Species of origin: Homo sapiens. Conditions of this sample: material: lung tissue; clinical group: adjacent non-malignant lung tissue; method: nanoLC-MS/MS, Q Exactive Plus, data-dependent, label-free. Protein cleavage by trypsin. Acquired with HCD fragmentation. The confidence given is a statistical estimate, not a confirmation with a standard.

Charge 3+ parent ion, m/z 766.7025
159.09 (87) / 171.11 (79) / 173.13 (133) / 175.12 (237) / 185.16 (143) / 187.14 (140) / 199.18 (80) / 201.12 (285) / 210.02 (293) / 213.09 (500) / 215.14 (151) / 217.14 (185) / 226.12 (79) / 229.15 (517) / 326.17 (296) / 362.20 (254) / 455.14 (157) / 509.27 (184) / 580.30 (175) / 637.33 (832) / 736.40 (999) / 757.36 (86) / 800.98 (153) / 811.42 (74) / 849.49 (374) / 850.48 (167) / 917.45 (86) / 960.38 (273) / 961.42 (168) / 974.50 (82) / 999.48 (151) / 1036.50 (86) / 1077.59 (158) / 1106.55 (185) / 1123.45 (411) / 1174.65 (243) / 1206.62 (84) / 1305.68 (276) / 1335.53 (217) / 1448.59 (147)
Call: GDSDIDKNDYPDLIVGAFGTGK via the M+1 peak, 0.90
Molecular formula: C100H153N25O37
Monoisotopic mass: 2296.0859 Da
Cleavages seen: 10 of 21
Protein match: Integrin alpha-8 (ITGA8, P53708)
Position in protein: 456-477
Precursor neutral mass: 2297.086 Da (M+1 peak)
Fragment matches: y8 (736.40), y7 (637.33), int PD (213.09), b10 (1123.45), y9 (849.49), int PDL (326.17), b9 (960.38), y4 (362.20), y12 (1174.65), b12 (1335.53), y5 (509.27), y6 (580.30), y11 (1077.59), b13 (1448.59)